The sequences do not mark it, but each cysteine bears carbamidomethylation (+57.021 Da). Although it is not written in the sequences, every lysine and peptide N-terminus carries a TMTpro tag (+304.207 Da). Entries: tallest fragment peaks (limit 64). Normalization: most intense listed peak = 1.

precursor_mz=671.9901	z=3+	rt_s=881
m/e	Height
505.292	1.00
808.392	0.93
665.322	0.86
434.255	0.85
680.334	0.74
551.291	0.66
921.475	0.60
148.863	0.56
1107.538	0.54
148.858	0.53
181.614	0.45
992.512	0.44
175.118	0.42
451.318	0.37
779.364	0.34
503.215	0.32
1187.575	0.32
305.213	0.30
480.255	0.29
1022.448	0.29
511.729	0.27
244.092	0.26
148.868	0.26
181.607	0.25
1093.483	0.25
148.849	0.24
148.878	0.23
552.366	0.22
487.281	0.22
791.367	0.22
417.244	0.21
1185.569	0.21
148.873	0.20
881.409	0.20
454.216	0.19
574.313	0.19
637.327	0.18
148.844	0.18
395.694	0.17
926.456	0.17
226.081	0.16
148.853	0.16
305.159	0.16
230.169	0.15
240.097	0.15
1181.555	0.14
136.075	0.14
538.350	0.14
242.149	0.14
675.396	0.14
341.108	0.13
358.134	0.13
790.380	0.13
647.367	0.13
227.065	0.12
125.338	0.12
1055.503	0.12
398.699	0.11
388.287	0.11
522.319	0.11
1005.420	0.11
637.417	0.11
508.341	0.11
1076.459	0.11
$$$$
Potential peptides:
1. EACNQDALQEAGTFR	99%
Molecular formula: C77[13C]7H133N23[15N]2O30S
Mass error: -3.1 ppm
Backbone bonds with an ion: 12 of 14
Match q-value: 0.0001
Protein: E3 ubiquitin-protein ligase RNF213 (RNF213, Q63HN8)
Protein's organism: Homo sapiens
Peak labels:
175.118 → y1
480.255 → y4
551.291 → y5
680.334 → y6
808.392 → y7
921.475 → y8
992.512 → y9
1107.538 → y10
434.255 → b1
505.292 → b2
665.322 → b3
779.364 → b4
1022.448 → b6
1093.483 → b7
305.159 → y2-NH3
790.380 → y7-H2O
791.367 → y7-NH3
395.694 → y7-H2O++
487.281 → b2-H2O
1005.420 → b6-NH3
1076.459 → b7-NH3
637.327 → a3
242.149 → int(LQ)
244.092 → int(QD)
358.134 → int(NQD)
305.213 → intact tag

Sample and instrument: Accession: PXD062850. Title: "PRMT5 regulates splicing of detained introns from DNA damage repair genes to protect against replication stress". Material from Homo sapiens was analysed. Recorded for this sample: material: Merkel cell carcinoma cells. Enzyme used for proteolysis: trypsin. Measured on Orbitrap Eclipse (HCD).